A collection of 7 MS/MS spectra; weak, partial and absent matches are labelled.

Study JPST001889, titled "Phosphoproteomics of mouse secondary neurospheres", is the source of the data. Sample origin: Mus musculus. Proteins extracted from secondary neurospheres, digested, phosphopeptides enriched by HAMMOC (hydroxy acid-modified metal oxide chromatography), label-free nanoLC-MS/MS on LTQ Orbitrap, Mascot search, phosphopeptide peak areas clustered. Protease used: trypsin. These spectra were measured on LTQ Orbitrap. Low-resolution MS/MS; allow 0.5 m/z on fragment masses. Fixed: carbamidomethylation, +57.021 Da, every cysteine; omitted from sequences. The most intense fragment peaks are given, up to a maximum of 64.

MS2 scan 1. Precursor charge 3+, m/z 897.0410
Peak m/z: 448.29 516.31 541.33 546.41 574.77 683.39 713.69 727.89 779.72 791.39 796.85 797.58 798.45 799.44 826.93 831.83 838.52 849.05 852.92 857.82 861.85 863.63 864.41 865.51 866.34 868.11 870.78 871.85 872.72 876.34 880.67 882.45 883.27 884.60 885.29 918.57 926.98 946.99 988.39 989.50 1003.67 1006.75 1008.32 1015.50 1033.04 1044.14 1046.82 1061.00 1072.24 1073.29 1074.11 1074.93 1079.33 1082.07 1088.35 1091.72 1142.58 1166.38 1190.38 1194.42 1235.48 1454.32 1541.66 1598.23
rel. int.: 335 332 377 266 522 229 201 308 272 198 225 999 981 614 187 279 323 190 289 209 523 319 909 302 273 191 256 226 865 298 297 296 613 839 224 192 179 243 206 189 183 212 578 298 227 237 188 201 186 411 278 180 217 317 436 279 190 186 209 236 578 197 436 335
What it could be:
  TCDS(ph)PQNPVDFISGPVPDS(ph)PFPR	probable
  T(ph)CDSPQNPVDFISGPVPDS(ph)PFPR	unlikely
The doubt is over which residue is modified.
Cleavages seen: 10 of 22; Protein's organism: Mus musculus
Assigned peaks (first sequence): [(448.29, "y7^2"), (516.31, "y4"), (546.41, "y9^2"), (574.77, "y10^2"), (683.39, "y5"), (727.89, "b12^2"), (864.41, "precursor-98^3"), (882.45, "b8-98"), (883.27, "b7"), (1073.29, "y19^2"), (1079.33, "b9"), (1091.72, "y9"), (1166.38, "a10"), (1194.42, "b10"), (1235.48, "y11"), (1541.66, "b13")]

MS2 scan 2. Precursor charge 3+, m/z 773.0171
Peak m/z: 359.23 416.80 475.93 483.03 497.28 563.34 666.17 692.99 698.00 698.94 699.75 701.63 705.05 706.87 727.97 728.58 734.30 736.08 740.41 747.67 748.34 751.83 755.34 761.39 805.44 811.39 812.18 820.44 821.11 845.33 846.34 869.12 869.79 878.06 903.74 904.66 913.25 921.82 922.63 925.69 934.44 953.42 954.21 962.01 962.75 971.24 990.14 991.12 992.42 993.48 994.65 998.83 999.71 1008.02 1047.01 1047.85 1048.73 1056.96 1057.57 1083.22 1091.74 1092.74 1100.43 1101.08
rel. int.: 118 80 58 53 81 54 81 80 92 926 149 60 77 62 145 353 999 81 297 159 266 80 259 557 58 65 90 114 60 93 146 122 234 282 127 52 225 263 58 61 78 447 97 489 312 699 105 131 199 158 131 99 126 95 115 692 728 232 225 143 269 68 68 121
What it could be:
  QRDLY(ph)RPLSSDDLDSVGDSV	unlikely
  QRDLYRPLSS(ph)DDLDSVGDSV	unlikely
  QRDLYRPLSSDDLDS(ph)VGDSV	unlikely
  QRDLYRPLS(ph)SDDLDSVGDSV	unlikely
The doubt is over which residue is modified.
Protein's organism: Mus musculus
Assigned peaks (first sequence): [(359.23, "y4-18"), (563.34, "y6"), (734.30, "b19^3"), (811.39, "b13-18^2"), (820.44, "b13^2"), (869.12, "b14-18^2"), (878.06, "b14^2"), (921.82, "b15^2"), (962.01, "b16-18^2"), (971.24, "b16^2"), (992.42, "b7-17"), (993.48, "b7-17+i"), (999.71, "b17^2"), (1056.96, "b18^2"), (1100.43, "b19^2")]

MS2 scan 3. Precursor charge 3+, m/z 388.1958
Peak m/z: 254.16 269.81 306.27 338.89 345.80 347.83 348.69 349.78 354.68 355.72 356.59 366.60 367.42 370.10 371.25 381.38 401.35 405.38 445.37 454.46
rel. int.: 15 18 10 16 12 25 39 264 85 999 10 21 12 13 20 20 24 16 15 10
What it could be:
  VRDSS(ph)LHLR	possible
  VRDS(ph)SLHLR	possible
The doubt is over which residue is modified.
Protein's organism: Mus musculus
Assigned peaks (first sequence): [(347.83, "y6-98^2"), (355.72, "precursor-98^3")]

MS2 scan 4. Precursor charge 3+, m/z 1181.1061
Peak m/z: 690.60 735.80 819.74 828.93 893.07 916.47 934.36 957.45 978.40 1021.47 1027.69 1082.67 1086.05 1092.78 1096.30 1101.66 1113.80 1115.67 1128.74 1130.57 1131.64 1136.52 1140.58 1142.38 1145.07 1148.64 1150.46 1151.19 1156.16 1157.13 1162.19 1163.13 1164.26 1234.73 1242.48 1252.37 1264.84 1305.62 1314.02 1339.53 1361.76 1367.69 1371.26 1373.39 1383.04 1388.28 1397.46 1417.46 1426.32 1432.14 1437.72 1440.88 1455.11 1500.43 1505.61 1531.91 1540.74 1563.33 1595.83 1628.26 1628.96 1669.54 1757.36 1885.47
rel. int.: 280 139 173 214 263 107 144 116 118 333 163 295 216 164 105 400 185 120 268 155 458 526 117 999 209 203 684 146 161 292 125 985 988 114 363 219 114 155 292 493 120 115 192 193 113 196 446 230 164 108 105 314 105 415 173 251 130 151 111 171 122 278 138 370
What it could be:
  EGGGDSSASS(ph)PTEEEQEQGEMSACSDEGTAQEGK	possible
  EGGGDSSAS(ph)SPTEEEQEQGEMSACSDEGTAQEGK	unlikely
  EGGGDSS(ph)ASSPTEEEQEQGEMSACSDEGTAQEGK	unlikely
  EGGGDS(ph)SASSPTEEEQEQGEMSACSDEGTAQEGK	unlikely
The doubt is over which residue is modified.
Protein's organism: Mus musculus
Assigned peaks (first sequence): [(735.80, "y14^2"), (828.93, "y16^2"), (893.07, "y17^2"), (916.47, "y9-18"), (934.36, "y9"), (957.45, "y18^2"), (1021.47, "y10"), (1086.05, "y20^2"), (1101.66, "b21^2"), (1136.52, "b22-18^2"), (1148.64, "precursor-98^3"), (1150.46, "y21^2"), (1242.48, "b13"), (1252.37, "y12"), (1314.02, "y24^2"), (1339.53, "y13"), (1371.26, "b14"), (1397.46, "y25^2"), (1417.46, "b27-18^2"), (1432.14, "y26-18^2"), (1440.88, "y26^2"), (1455.11, "b28^2"), (1500.43, "b15"), (1505.61, "b29^2"), (1885.47, "b18")]

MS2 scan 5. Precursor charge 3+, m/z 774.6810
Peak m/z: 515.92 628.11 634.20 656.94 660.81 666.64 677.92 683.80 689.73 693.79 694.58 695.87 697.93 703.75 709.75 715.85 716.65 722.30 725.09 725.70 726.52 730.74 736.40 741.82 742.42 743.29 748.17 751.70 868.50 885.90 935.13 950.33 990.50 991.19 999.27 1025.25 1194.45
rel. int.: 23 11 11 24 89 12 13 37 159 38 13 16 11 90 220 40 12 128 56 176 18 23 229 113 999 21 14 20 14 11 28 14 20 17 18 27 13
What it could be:
  S(ph)ASQS(ph)SLDKLDQELKEQQK	unlikely
  S(ph)ASQSS(ph)LDKLDQELKEQQK	unlikely
  SAS(ph)QS(ph)SLDKLDQELKEQQK	unlikely
  SAS(ph)QSS(ph)LDKLDQELKEQQK	unlikely
The doubt is over which residue is modified.
Protein's organism: Mus musculus
Assigned peaks (first sequence): [(515.92, "y8^2"), (689.73, "y17-18^3 or y17-17^3"), (693.79, "y11^2"), (742.42, "precursor-98^3"), (935.13, "y15^2"), (1194.45, "b11-98")]

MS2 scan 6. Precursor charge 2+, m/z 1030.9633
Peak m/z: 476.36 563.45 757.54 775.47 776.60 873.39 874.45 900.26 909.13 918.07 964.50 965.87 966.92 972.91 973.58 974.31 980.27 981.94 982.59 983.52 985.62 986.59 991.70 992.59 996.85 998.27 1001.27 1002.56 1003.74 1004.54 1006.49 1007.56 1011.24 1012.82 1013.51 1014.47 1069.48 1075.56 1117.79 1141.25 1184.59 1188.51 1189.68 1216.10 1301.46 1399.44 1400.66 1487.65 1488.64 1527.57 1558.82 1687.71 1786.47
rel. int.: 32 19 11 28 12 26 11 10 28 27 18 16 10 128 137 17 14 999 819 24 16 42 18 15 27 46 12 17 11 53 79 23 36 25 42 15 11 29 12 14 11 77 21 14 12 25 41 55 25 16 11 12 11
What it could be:
  RS(ph)YSSPDITQALQEEEK	possible
  RSYS(ph)SPDITQALQEEEK	unlikely
  RSYSS(ph)PDITQALQEEEK	unlikely
The doubt is over which residue is modified.
Protein's organism: Mus musculus
Assigned peaks (first sequence): [(476.36, "b4-98"), (873.39, "b7"), (874.45, "b7+i"), (909.13, "b16-98^2"), (981.94, "precursor-98^2"), (986.59, "b8"), (1075.56, "y9"), (1399.44, "b12"), (1400.66, "y12"), (1487.65, "y13"), (1488.64, "y13+i"), (1558.82, "b14-98"), (1687.71, "b15-98")]

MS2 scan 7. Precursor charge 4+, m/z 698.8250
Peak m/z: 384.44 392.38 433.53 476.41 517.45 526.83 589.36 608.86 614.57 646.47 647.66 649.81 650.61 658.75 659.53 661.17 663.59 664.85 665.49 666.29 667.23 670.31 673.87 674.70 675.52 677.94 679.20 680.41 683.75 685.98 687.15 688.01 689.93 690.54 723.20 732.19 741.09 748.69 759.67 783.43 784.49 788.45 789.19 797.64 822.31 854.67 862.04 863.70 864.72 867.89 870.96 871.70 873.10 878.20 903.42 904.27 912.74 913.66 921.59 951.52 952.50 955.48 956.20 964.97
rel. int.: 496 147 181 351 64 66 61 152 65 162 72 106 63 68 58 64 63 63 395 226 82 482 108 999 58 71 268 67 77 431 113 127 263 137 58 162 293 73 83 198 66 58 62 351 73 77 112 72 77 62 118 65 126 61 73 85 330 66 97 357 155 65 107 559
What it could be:
  RNSSPRS(ph)PTNSSEIFTPAHEENVR	unlikely
  RNSS(ph)PRSPTNSSEIFTPAHEENVR	unlikely
  RNS(ph)SPRSPTNSSEIFTPAHEENVR	unlikely
  RNSSPRSPTNS(ph)SEIFTPAHEENVR	unlikely
The doubt is over which residue is modified.
Protein's organism: Mus musculus
Assigned peaks (first sequence): [(384.44, "b7-98^2"), (392.38, "y6^2"), (433.53, "b7^2"), (476.41, "y8^2"), (517.45, "y4"), (646.47, "y5"), (647.66, "y5+i"), (674.70, "precursor-98^4"), (741.09, "b13^2"), (748.69, "b14-98^2"), (759.67, "b20^3"), (783.43, "y6"), (784.49, "y6+i"), (797.64, "b14^2"), (862.04, "b15-18^2"), (870.96, "b15^2"), (921.59, "b16^2"), (951.52, "y8"), (952.50, "y8+i")]